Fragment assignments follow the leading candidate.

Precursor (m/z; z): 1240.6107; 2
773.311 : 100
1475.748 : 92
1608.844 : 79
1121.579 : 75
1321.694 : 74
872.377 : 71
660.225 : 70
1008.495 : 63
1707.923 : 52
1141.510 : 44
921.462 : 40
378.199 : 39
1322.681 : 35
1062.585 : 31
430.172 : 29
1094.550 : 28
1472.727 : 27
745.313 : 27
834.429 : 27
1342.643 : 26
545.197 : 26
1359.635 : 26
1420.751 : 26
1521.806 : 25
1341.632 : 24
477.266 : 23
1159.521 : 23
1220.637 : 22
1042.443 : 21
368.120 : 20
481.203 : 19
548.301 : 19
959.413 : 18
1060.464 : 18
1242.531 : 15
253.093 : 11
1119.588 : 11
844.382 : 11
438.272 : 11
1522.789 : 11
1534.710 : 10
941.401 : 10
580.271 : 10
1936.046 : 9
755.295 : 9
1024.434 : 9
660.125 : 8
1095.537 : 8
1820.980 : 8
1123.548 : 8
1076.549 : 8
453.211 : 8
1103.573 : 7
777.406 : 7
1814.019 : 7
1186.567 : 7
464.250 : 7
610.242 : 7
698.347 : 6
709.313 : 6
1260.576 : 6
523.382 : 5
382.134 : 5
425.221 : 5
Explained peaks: y4 378.20, y5 477.27, y6 548.30, y8 777.41, y9 834.43, y10 921.46, y11 1008.50, y12 1121.58, y13 1220.64, y14 1321.69, y15 1420.75, y16 1521.81, y17 1608.84, y18 1707.92, y19 1820.98, y20 1936.05, y22++ 1094.55, b3 430.17, b4 545.20, b5 660.23, b6 773.31, b7 872.38, b8 959.41, b9 1060.46, b10 1159.52, b11 1260.58, b12 1359.64, b13 1472.73, b21++ 1095.54, y12-H2O 1103.57, b6-H2O 755.30, b8-H2O 941.40, b9-H2O 1042.44, b10-H2O 1141.51, b12-H2O 1341.63, a6 745.31, a7 844.38, internal HD 253.09, internal HDD 368.12, internal EHD 382.13, internal HDDI 481.20, b12-H2O iso1 1342.64
Ranking:
1) YEHDDIVSTVTVLSSGTQAVSGSK (prob. 0.99)
PTMs: none | Calculated mass: 2479.2078 Da | Error: -0.4 ppm | Explained intensity: 80% | Species: Rattus norvegicus | Precursor neutral mass: 2479.207 Da | Order not shown by the fragments: Y1-E2, T17-Q18, G22-K24

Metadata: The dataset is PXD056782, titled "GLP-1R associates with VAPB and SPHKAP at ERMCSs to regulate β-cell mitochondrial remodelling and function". Origin (species): Rattus norvegicus. Sample details: material: beta cell line (insulinoma cells); extract: anti-FLAG co-immunoprecipitate, on-bead tryptic digest. Peptides were generated by digestion with trypsin. For these measurements the instrument was Q Exactive and fragmentation was done by HCD.